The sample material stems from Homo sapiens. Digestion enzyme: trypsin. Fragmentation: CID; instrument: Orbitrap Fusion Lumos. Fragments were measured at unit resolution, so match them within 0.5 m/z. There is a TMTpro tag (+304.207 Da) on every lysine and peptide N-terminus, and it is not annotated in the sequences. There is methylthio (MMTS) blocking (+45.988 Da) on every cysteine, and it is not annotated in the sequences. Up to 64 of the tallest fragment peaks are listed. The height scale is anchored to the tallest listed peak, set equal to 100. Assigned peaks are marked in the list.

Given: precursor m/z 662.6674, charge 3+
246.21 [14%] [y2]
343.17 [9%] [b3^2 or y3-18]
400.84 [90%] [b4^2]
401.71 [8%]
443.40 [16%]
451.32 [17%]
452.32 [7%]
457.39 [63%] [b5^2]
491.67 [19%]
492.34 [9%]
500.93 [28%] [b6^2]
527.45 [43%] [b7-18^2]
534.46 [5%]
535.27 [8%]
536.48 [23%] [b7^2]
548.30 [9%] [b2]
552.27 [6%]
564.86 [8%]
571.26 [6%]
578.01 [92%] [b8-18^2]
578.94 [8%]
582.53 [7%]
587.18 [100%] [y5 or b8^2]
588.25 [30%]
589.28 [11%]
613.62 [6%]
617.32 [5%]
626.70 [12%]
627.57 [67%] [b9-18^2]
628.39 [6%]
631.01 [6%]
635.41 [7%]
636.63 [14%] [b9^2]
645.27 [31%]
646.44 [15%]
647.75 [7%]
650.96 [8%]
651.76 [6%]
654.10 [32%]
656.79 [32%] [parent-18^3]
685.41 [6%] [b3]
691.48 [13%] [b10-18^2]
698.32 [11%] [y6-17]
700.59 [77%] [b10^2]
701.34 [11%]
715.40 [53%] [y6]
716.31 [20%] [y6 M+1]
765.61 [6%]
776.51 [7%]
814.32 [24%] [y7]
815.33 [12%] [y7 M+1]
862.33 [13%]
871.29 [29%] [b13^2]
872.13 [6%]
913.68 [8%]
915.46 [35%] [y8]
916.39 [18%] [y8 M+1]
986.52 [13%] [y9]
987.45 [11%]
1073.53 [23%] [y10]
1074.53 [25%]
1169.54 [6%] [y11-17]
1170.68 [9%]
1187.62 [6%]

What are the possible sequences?
NEHDISATVQPEDAR (99%)

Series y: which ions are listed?
y2, y6, y7, y8, y9 and y10.

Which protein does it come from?
Protein prune homolog 2 (PRUNE2, Q8WUY3), residues 1665 to 1679.

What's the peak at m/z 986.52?
Assignment for m/z 986.52: y9, i.e. the last 9 residues (ATVQPEDAR), charge 1+.

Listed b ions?
b2, b3, b4, b5, b6, b7, b9, b10 and b13.